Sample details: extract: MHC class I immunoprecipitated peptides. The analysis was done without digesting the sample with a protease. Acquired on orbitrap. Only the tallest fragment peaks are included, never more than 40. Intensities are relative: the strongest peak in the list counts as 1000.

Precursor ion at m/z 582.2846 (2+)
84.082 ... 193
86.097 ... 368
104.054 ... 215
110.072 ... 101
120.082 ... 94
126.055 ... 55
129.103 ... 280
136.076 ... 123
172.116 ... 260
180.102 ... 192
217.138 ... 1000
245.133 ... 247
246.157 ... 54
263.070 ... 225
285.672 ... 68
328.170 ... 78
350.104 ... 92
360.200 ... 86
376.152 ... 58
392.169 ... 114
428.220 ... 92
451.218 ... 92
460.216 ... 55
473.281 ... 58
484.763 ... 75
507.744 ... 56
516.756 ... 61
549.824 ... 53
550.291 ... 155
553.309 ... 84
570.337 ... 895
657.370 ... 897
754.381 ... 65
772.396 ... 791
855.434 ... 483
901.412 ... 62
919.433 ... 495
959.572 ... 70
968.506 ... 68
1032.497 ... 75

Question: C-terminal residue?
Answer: Alanine, symbol A.

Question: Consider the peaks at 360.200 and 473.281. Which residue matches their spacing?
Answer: The gap equals 113.081 and corresponds to leucine or isoleucine (L/I), which has a residue mass of 113.084.

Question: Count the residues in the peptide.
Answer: A total of 10 residues.

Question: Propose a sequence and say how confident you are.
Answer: MLM[Oxidation]DSPLNRA [99%]

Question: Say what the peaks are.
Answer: {"y2": 246.157, "y3": 360.200, "y4": 473.281, "y5": 570.337, "y5++": 285.672, "y6": 657.370, "y7": 772.396, "y8": 919.433, "y8++": 460.216, "y9++": 516.756, "b2": 245.133, "b3": 392.169, "y5-NH3": 553.309, "y7-H2O": 754.381, "y8-CH4SO": 855.434, "y8-H2O": 901.412, "y8-CH4SO++": 428.220, "y8-H2O++": 451.218, "y9-CH4SO++": 484.763, "b3-CH4SO": 328.170, "a2": 217.138, "M[Oxidation]D internal": 263.070, "M[Oxidation]DS internal": 350.104, "LM[Oxidation]D internal": 376.152, "immonium L/I": 86.097, "immonium M": 104.054}

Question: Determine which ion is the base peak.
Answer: It is a2 at m/z 217.138: the first 2 residues (ML), charge 1+, minus CO.

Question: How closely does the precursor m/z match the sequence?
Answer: From the calculated m/z, 582.2810, an error of +6.2 ppm follows.

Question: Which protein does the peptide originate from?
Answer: Ribosomal RNA small subunit methyltransferase NEP1 (EMG1, Q92979), residues 94 to 103.

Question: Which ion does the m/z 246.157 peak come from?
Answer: The ion at m/z 246.157 is y2, corresponding to the last 2 residues (RA), charge 1+.